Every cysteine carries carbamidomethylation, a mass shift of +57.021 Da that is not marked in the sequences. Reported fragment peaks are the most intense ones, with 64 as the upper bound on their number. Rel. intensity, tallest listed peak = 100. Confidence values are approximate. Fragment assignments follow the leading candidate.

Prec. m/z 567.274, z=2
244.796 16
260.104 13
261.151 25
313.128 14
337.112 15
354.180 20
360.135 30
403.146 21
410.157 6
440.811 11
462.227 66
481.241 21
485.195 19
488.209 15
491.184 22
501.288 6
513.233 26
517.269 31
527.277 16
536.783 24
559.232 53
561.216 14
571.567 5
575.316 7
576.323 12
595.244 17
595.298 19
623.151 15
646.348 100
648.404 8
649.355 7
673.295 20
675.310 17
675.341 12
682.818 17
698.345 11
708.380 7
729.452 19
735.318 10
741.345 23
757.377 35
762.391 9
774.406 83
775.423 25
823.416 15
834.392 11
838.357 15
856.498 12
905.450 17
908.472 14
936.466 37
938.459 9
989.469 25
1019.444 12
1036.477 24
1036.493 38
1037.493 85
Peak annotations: {"261.151": "y2 +NK", "462.227": "y4 +SN", "575.316": "y5 +I", "646.348": "y6 +A", "774.406": "y7 +Q", "905.450": "y8 +M", "1036.493": "y9 +M", "360.135": "b3 +PMM", "488.209": "b4 +Q", "559.232": "b5 +A", "757.377": "y7-NH3", "1019.444": "y9-NH3", "741.345": "b7-H2O"}
Ranking:
1. PMMQAISNNK (confidence 99%)
Molecular formula: C46H80N14O15S2
Theoretical neutral mass: 1132.5369 Da
Share of listed intensity explained: 40%
Cleavages seen: 7 of 9
Protein: Myosin light chain 1/3, skeletal muscle isoform (Myl1, P05977)
Location: 109-118
Organism: Mus musculus
Peptide ends: one end was not made by the enzyme

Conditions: Sample from Mus musculus. Experimental condition: material: sperm from caudal epididymis; time: 8 weeks old; multiplexed genotypes: Tmem232 knockout and wild type. Peptides were generated by digestion with trypsin. Data acquired on timsTOF Pro. Fragments with a clear isotope pattern were recalculated as singly charged ions.